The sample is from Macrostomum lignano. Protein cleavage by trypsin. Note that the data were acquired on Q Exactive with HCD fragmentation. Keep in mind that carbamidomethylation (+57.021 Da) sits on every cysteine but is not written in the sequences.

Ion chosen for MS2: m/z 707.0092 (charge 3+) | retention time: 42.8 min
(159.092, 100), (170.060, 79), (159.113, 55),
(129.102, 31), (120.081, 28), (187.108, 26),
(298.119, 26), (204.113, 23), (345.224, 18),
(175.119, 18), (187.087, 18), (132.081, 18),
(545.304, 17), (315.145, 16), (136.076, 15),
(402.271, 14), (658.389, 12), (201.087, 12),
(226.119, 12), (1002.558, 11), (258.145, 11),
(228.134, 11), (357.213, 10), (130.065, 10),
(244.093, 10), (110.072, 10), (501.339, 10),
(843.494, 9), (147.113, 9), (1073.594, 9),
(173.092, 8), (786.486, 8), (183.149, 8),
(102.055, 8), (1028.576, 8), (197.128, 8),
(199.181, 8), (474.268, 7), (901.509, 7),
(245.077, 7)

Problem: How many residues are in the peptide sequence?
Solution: 18 residues long.

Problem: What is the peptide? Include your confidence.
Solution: WQLNEDEMATDKLAEGIR 99%

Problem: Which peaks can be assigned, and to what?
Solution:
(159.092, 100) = imm W, (170.060, 79) = ?, (159.113, 55) = ?,
(129.102, 31) = ?, (120.081, 28) = ?, (187.108, 26) = ?,
(298.119, 26) = b_2-NH3+, (204.113, 23) = ?, (345.224, 18) = y_3+,
(175.119, 18) = y_1+, (187.087, 18) = ?, (132.081, 18) = ?,
(545.304, 17) = y_5+, (315.145, 16) = b_2+, (136.076, 15) = ?,
(402.271, 14) = ?, (658.389, 12) = y_6+, (201.087, 12) = ?,
(226.119, 12) = ?, (1002.558, 11) = y_9+, (258.145, 11) = ?,
(228.134, 11) = ?, (357.213, 10) = internal DKL, (130.065, 10) = ?,
(244.093, 10) = ?, (110.072, 10) = ?, (501.339, 10) = ?,
(843.494, 9) = ?, (147.113, 9) = ?, (1073.594, 9) = y_10+,
(173.092, 8) = ?, (786.486, 8) = y_7+, (183.149, 8) = ?,
(102.055, 8) = imm E, (1028.576, 8) = ?, (197.128, 8) = ?,
(199.181, 8) = ?, (474.268, 7) = y_4+, (901.509, 7) = y_8+,
(245.077, 7) = ?